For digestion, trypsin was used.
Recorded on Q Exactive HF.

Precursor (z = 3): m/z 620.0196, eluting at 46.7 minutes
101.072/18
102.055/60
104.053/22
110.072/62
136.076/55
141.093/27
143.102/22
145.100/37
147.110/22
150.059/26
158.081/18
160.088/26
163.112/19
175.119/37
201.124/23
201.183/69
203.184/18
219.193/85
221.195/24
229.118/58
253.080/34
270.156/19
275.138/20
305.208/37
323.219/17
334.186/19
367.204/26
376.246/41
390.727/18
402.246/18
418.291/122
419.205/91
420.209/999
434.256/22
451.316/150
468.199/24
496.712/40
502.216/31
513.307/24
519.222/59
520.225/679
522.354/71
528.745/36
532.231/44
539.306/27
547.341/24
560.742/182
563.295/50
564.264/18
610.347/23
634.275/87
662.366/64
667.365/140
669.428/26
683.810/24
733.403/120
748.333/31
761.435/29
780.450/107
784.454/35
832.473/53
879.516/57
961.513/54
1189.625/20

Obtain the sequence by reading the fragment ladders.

The 3+ precursor at m/z 620.0196 corresponds to a neutral mass of 1857.037 Da.

y-ion series, C-terminus onward, starting at 19.018 (water plus a proton):
y1 451.316: +432.298 = K(+304.21)
y2 522.354: +71.038 = A
y3 669.428: +147.074 = F
y4 784.454: +115.026 = D
Gap between the last y ion and the whole peptide (MH+): 1073.59 = residues left unassigned

Take a proton (1.007) as the start and read the b series from the N-terminus:
b1 434.256: +433.249 = E with the terminal +304.21
b2 563.295: +129.039 = E
b3 662.366: +99.071 = V
b4 733.403: +71.037 = A
b5 832.473: +99.070 = V
b6 961.513: +129.040 = E
b8 1189.625: +228.112 = a gap, perhaps D + L/I, or E + V, or M + P
Last b -> MH+ - H2O (whole peptide): 650.41 = residues left unassigned

b 961.513 plus y 784.454 differs from the neutral mass plus two protons by 113.08 = L/I

Peptide: [iTRAQ8plex]-EEVAVELDFAK[iTRAQ8plex] | calculated mass: 1857.035 Da. These steps cannot tell L from I.

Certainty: 99%
Fragment matches: E immonium 102.055 | b1 434.256 | y1 451.316 | y2 522.354 | b2 563.295 | b3 662.366 | y3 669.428 | b4 733.403 | y4 784.454 | b5 832.473 | y5-H2O 879.516 | b6 961.513 | b8 1189.625